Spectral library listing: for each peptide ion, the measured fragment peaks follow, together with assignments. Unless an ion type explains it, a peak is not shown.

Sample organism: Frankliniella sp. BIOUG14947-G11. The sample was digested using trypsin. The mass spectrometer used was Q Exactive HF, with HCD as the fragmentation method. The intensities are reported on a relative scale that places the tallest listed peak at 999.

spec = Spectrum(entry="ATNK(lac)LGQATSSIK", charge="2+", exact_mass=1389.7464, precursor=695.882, moz=[129.102,147.113,173.091,347.229,434.260,469.240,487.250,535.306,600.337,606.344,609.839,686.875,734.403,791.424,904.508,1104.622,1218.666], RelativeIntensity=[90,119,67,54,69,75,269,138,75,101,66,67,75,999,512,100,72], ion=["y1-H2O","y1","b2","y3","y4","b4-H2O","b4","y5","b5","y6","y11++","parent-H2O++","y7","y8","y9","y10","y11"])
Match confidence: very likely

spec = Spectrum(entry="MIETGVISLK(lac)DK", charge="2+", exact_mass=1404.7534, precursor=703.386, moz=[129.103,147.113,217.136,245.131,374.175,462.257,662.373,775.455,931.544,1032.599,1143.630,1161.635], RelativeIntensity=[135,133,999,470,131,225,317,508,420,461,167,569], ion=["y1-H2O","y1","a2","b2","b3","y3","y5","y6","y8","y9","y10-H2O","y10"])
Match confidence: very likely

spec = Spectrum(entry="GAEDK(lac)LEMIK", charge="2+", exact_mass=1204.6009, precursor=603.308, moz=[129.066,129.102,130.086,147.113,201.087,245.077,258.109,260.197,316.149,374.175,391.237,502.270,520.279,530.274,558.280,633.364,669.310,833.479,948.507,1059.537,1077.547], RelativeIntensity=[887,498,639,873,87,137,255,378,119,107,546,112,587,87,89,655,112,393,999,199,524], ion=["b2","y1-H2O","y1-NH3","y1","internal AE","internal ED","b3","y2","internal DK(lac)","internal LEM","y3","y4-H2O","y4","y8-H2O++","internal EDK(lac)L","y5","b6-NH3","y6","y7","y8-H2O","y8"])
Match confidence: very likely